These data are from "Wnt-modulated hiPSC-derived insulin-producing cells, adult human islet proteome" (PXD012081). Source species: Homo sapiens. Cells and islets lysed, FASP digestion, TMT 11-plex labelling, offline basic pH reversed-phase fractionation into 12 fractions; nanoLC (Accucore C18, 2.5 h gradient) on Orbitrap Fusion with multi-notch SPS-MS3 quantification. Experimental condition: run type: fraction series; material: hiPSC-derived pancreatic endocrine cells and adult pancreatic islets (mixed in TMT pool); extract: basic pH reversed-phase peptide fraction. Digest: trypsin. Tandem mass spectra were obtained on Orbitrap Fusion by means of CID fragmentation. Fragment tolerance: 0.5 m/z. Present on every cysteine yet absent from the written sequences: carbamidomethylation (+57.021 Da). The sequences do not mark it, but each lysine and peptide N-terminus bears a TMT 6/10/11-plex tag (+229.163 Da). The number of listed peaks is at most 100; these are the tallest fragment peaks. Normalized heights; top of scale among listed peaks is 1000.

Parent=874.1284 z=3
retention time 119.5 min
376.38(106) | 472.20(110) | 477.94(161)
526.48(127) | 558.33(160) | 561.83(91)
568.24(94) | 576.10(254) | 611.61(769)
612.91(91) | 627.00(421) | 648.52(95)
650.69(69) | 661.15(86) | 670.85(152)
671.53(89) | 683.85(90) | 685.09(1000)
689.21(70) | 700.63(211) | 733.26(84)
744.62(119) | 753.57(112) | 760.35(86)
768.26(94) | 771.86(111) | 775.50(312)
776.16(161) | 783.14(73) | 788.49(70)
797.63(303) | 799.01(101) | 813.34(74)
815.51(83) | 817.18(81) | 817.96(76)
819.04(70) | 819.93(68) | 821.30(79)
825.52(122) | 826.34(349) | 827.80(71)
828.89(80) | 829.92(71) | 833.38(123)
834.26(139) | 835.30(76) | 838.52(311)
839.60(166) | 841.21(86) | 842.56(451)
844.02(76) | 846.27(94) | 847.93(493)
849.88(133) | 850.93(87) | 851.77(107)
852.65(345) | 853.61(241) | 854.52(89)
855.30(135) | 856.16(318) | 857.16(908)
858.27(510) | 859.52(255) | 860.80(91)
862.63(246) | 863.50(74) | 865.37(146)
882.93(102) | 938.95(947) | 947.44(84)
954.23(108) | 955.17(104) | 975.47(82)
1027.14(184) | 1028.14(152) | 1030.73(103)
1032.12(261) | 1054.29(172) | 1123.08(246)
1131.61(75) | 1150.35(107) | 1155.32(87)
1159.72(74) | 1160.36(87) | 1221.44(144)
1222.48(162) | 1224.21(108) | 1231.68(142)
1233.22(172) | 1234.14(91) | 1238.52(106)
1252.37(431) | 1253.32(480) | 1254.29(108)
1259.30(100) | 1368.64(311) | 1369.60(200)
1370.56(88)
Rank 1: RGDLPGEPVAFPQGLPAGAEEQR
Estimated confidence: 0.99
Modifications: only the fixed ones
Molecular formula: C112[13C]4H183N32[15N]O36
Monoisotopic mass: 2619.3608 Da
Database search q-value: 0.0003
Protein match: Calcineurin-binding protein cabin-1 (CABIN1, Q9Y6J0)
Species: Homo sapiens
Peak labels: b11++ = 685.09, y8 = 857.16, b10++ = 611.61, y8 13C = 858.27, y12 = 1252.37, y12++ = 627.00, b14++ = 826.34, b11 = 1368.64, b13++ = 797.63, y20++ = 1032.12, b11 13C = 1369.60, y10 = 1027.14, b3 = 558.33, y10 13C = 1028.14, b10 = 1221.44, b7 = 954.23, b9 or b21-H2O++ = 1150.35, b19++ = 1030.73, b5 = 768.26, y11 = 1155.32, y7 = 760.35, b12++ = 733.26, y19++ = 975.47, b21++ = 1159.72, y6 = 689.21